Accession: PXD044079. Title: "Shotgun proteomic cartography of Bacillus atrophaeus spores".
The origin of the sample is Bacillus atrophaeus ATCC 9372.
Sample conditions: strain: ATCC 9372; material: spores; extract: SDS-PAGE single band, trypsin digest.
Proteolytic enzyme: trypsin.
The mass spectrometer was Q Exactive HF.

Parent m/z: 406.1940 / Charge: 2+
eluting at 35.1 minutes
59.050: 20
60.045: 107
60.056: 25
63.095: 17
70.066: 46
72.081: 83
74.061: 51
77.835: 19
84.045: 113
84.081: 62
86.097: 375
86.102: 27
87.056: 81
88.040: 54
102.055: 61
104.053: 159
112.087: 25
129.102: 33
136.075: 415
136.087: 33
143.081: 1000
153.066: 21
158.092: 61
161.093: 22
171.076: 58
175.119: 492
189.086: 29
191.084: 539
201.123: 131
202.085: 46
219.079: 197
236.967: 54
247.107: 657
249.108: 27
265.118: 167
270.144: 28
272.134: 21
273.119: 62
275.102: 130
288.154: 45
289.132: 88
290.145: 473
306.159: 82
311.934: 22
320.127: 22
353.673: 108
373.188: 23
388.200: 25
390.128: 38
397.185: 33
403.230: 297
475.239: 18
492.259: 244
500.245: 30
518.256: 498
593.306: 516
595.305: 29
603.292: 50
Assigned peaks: 175.12 y1, 306.16 y2, 492.26 y4, 593.31 y5, 219.08 b2, 320.13 b3, 158.09 y1-NH3, 289.13 y2-NH3, 388.20 y3-NH3, 288.15 y5-H2O^2+, 353.67 y6-H2O^2+, 60.05 a1, 191.08 a2, 397.19 precursor-H2O^2+, 72.08 imm(V), 74.06 imm(T), 104.05 imm(M), 112.09 imm(R-NH3)
Candidate: SMTSVMR
Assignment confidence: 98%
PTMs: none
Theoretical neutral mass: 810.3728 Da
Precursor error: +0.8 ppm
Share of listed intensity explained: 35%
Cleavages seen: 4 of 6
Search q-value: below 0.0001
Protein's organism: Bacillus atrophaeus
Stretches of unproven order: S1-M2, S4-V5